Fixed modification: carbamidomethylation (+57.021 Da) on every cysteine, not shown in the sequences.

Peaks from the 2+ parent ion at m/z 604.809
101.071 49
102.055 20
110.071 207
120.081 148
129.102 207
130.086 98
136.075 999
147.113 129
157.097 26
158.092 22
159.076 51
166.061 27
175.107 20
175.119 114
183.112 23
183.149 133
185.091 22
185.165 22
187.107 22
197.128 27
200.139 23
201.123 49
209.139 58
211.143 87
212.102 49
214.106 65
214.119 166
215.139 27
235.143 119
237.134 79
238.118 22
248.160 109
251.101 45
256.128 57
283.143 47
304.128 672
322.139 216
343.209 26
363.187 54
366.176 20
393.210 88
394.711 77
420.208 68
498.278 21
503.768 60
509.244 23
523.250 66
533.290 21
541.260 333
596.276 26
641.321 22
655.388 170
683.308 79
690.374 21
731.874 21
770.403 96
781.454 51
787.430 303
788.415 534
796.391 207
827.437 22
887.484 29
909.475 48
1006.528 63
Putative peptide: ASYVPGTLGN[Deamidated]TK (confidence 99%)
Mods: deamidation on N10
Elemental formula: C53H85N13O19
Theoretical neutral mass: 1207.6085 Da
Backbone bonds with an ion: 8 of 11
Fragment matches: 136.08 (immonium Y), 304.13 (b3-H2O), 788.42 (y8), 541.26 (PGTLGN[Deamidated] internal), 322.14 (b3), 129.10 (y1-H2O), 147.11 (y1), 248.16 (y2), 130.09 (y1-NH3), 770.40 (y8-H2O), 394.71 (y8 2+), 420.21 (y4), 256.13 (PGT internal), 363.19 (y3), 159.08 (b2), 251.10 (SY internal), 887.48 (y9), 215.14 (TL internal), 197.13 (VP internal), 238.12 (PGT-H2O internal), 533.29 (y5)

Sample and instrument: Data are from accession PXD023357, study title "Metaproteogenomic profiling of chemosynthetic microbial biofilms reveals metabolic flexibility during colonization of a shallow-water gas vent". Recorded for this sample: organism: microbial mat metagenome (Epsilon- and Gammaproteobacteria); material: filamentous microbial biofilm; setting: shallow-water marine gas vent, about 3 m depth; extract: total protein, Laemmli buffer and urea, in-gel trypsin digest; method: label-free nanoLC-MS/MS, C18, Q Exactive HF, data-dependent acquisition. Proteins were cut into peptides with trypsin.